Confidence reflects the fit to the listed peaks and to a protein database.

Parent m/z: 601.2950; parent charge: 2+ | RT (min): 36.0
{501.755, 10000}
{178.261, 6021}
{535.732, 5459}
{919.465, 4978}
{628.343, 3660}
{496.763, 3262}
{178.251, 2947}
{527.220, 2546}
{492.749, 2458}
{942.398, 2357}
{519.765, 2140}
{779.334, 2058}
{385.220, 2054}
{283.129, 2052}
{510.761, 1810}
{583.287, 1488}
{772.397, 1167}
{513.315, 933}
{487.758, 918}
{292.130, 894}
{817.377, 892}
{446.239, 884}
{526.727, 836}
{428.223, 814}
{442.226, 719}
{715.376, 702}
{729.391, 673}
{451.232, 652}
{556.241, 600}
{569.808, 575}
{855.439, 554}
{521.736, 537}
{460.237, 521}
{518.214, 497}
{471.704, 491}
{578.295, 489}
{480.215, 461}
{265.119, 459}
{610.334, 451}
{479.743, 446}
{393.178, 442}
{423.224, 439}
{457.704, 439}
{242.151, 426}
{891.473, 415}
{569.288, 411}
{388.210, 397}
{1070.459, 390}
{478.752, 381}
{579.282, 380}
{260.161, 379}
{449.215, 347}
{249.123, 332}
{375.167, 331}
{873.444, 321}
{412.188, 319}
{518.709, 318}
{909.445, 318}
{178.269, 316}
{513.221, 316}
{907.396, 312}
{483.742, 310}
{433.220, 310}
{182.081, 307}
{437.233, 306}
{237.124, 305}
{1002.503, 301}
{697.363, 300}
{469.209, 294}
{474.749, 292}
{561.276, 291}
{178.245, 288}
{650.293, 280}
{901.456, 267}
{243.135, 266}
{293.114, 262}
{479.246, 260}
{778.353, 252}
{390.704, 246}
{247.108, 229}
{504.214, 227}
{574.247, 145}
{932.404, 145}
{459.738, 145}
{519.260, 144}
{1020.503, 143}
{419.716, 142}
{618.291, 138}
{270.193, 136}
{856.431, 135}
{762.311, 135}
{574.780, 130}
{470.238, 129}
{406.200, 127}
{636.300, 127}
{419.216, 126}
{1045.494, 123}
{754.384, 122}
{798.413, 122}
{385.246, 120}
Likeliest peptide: RLDKDSGFTY
How sure: 99%
Chemical formula: C53H80N14O18; Monoisotopic mass: 1200.5775 Da; Error: -1.7 ppm; Bonds covered: 9 of 9; Protein's organism: Homo sapiens; Observed mass: 1200.575 Da
Peak annotations: y(1) = 182.081; y(2) = 283.129; y(5) = 574.247; y(7) = 817.377; y(8) = 932.404; y(9) = 1045.494; b(2) = 270.193; b(3) = 385.220; b(4) = 513.315; b(5) = 628.343; b(6) = 715.376; b(7) = 772.397; b(8) = 919.465; b(8)++ = 460.237; b(9)++ = 510.761; y(2)-H2O = 265.119; y(3)-H2O = 412.188; y(4)-H2O = 469.209; y(5)-H2O = 556.241; y(8)-H2O++ = 457.704; b(5)-H2O = 610.334; b(6)-H2O = 697.363; b(7)-H2O = 754.384; b(8)-H2O = 901.456; b(8)-H2O++ = 451.232; b(9)-H2O = 1002.503; b(9)-H2O++ = 501.755; a(8) = 891.473; int SGF = 292.130; int SGFT = 393.178
Another precursor seems to contribute: YERSNEYQL, 2+, precursor 601.28. Ions: y(2) = 260.161; b(2) = 293.114; y(3) = 423.224; b(3) = 449.215; b(5) = 650.293; b(6) = 779.334; y(7) = 909.445; b(7) = 942.398; b(8) = 1070.459

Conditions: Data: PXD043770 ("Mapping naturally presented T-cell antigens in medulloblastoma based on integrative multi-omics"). The material is from Homo sapiens. These are peptides measured without any protease digest. Acquisition details: instrument Orbitrap Fusion Lumos, fragmentation CID.